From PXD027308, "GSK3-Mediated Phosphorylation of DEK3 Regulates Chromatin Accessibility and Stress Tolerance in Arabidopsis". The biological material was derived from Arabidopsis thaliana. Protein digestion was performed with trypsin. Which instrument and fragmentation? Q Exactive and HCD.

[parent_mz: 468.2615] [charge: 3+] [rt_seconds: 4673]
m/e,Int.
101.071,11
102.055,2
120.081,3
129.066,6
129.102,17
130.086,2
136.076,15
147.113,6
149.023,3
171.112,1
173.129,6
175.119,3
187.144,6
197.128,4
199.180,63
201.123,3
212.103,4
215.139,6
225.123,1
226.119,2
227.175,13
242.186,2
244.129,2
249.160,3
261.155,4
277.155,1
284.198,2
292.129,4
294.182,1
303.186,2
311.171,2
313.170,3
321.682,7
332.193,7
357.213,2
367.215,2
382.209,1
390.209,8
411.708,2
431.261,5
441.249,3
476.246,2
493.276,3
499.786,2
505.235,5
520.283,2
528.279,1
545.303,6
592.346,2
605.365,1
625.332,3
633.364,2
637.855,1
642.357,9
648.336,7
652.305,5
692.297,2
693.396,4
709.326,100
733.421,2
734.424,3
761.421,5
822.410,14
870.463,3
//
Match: GAYLKDIPNVANK (prob. 0.99)
Formula: C63H103N17O19 | Precursor mass error: +0.8 ppm | Matched intensity: 32% | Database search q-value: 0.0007 | Order not fixed by the main ion series: G1-A2
Fragment matches:
147.113,y1
261.155,y2
332.193,y3
431.261,y4
545.303,y5
642.357,y6
321.682,y6^2
870.463,y8
499.786,y9^2
637.855,y11^2
129.066,b2
292.129,b3
648.336,b6
761.421,b7
129.102,y1-18
130.086,y1-17
244.129,y2-17
528.279,y5-17
625.332,y6-17
313.170,y6-17^2
101.071,a2
733.421,a7
311.171,int PNV
357.213,int LKD
382.209,int PNVA
136.076,immonium Y